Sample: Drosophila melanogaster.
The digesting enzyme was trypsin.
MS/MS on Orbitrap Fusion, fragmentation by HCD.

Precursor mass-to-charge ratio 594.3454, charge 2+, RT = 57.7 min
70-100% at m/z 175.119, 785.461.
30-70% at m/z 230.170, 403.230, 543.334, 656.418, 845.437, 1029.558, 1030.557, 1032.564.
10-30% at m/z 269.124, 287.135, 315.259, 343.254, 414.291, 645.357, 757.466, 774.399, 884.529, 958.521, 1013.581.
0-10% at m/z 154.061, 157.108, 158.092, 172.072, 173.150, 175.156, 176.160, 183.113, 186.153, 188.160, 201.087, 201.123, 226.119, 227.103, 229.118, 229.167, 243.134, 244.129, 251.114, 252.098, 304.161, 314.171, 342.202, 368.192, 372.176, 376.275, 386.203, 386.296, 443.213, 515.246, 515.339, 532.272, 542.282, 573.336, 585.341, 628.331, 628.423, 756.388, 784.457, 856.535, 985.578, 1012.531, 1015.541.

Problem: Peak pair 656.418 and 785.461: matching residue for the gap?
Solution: A difference of 129.043 is observed; it matches glutamate (E), residue mass 129.043.

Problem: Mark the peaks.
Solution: 157.11 is y1-H2O | 158.09 is y1-NH3 | 175.12 is y1 | 201.09 is internal-AE | 201.12 is internal-EV-CO | 229.12 is internal-EV | 230.17 is intact tag | 243.13 is internal-EL | 287.14 is y2-NH3 | 304.16 is y2 | 314.17 is internal-AEL | 315.26 is a1 | 342.20 is internal-LEV | 343.25 is b1 | 372.18 is internal-ELE | 386.20 is y3-NH3 | 386.30 is a2 | 403.23 is y3 | 414.29 is b2 | 443.21 is internal-AELE | 515.25 is y4-NH3 | 515.34 is a3 | 532.27 is y4 | 543.33 is b3 | 585.34 is prec-H2O++ | 628.33 is y5-NH3 | 628.42 is a4 | 645.36 is y5 | 656.42 is b4 | 756.39 is y6-H2O | 757.47 is a5 | 774.40 is y6 | 785.46 is b5 | 845.44 is y7 | 856.54 is a6 | 884.53 is b6

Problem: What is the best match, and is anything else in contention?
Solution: [+229.1629]-LAELEVER
Match confidence: almost certain

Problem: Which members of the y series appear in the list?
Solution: y1, y2, y3, y4, y5, y6 and y7.

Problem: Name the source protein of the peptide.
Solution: Uncharacterized protein, isoform H (CG17926, M9NFP8), residues 2235 to 2242; it is shared, with other genes numbering 4.

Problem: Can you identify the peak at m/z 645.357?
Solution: The peak at m/z 645.357 belongs to y5, i.e. the last 5 residues (LEVER), charge 1+.